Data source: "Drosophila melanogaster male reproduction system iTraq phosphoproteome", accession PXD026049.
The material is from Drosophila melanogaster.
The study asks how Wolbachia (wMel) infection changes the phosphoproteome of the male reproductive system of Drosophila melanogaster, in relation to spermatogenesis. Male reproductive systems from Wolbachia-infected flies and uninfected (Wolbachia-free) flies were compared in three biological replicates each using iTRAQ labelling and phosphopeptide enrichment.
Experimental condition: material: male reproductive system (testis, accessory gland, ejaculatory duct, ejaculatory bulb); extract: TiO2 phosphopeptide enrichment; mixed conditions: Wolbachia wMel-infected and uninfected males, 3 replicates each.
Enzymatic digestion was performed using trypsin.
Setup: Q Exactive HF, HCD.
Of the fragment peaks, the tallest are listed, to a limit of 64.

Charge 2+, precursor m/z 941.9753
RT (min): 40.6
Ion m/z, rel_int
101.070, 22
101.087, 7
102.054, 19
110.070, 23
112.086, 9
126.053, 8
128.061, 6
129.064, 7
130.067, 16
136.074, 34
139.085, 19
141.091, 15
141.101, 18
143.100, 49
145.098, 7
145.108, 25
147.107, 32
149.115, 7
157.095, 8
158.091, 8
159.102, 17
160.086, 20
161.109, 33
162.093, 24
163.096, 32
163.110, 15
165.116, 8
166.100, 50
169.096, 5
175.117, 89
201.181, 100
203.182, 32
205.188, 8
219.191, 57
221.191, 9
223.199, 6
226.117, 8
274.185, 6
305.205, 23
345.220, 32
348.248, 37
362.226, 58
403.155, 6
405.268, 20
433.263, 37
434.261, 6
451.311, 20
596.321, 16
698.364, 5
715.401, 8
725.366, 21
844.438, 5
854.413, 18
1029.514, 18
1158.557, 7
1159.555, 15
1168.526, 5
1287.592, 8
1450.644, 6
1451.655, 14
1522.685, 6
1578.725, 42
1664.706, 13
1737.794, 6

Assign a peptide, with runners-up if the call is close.
[+304.2054]-GAYEEGQEQLEAVR
Confidence in the match: 0.99
Alternative assignments: n/a

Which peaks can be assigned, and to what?
101.070 [immonium Q], 102.054 [immonium E], 112.086 [immonium R-NH3], 136.074 [immonium Y], 158.091 [y1-NH3], 175.117 [y1], 274.185 [y2], 345.220 [y3], 362.226 [b1], 405.268 [a2], 433.263 [b2], 596.321 [b3], 698.364 [y6-NH3], 715.401 [y6], 725.366 [b4], 844.438 [y7], 854.413 [b5], 1029.514 [y9], 1158.557 [y10], 1168.526 [b8], 1287.592 [y11], 1450.644 [y12]

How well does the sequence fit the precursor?
Since the calculated m/z is 941.9760, the error works out to -0.8 ppm.

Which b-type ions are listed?
b1, b2, b3, b4, b5 and b8.

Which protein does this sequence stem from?
Myosin heavy chain, muscle (Mhc, P05661), residues 1485 to 1498 (shared; other genes: 1).

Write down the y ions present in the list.
y1, y2, y3, y6, y7, y9, y10, y11 and y12.